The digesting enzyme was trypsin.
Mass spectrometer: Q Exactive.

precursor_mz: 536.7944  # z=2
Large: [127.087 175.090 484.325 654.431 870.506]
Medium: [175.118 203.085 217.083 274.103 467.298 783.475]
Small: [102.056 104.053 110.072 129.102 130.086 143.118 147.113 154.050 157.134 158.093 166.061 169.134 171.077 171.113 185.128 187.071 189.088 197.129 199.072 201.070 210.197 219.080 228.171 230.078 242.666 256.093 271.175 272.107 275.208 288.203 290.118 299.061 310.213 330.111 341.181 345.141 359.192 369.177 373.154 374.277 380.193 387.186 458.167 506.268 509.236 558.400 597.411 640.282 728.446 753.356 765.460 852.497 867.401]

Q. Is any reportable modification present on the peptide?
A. No, nothing to report.

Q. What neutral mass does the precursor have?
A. 1071.574 Da [(m/z − 1.00728) × 2].

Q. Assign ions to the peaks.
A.
ion	m/z
y4	484.325
y8	870.506
a2	175.090
y6	654.431
b2	203.085
SEG internal	274.103
y7	783.475
y1	175.118
y4-NH3	467.298
SE internal	217.083
immonium M	104.053
SE-CO internal	189.088
y5	597.411
b3-H2O	272.107
b3	290.118
PV internal	197.129
GI-CO internal	143.118
y2-NH3	271.175
MS internal	219.080
SE-H2O internal	199.072
SEG-H2O internal	256.093
y8-H2O	852.497
IPV internal	310.213
b5-H2O	458.167
y2	288.203
PV-CO internal	169.134
MS-H2O internal	201.070
EG internal	187.071
SEGI internal	387.186
y7-H2O	765.460
y1-NH3	158.093
immonium E	102.056
GI internal	171.113

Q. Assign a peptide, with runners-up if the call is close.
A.
#1 AMSEGIPVIR (prob. 99%)

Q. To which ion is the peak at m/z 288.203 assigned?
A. The peak at m/z 288.203 is the ion y2, which here means the last 2 residues (IR), charge 1+.

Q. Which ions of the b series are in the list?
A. b2 and b3.

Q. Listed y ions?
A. y1, y2, y4, y5, y6, y7 and y8.

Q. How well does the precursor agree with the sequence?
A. A theoretical m/z of 536.7946 puts the error at -0.4 ppm.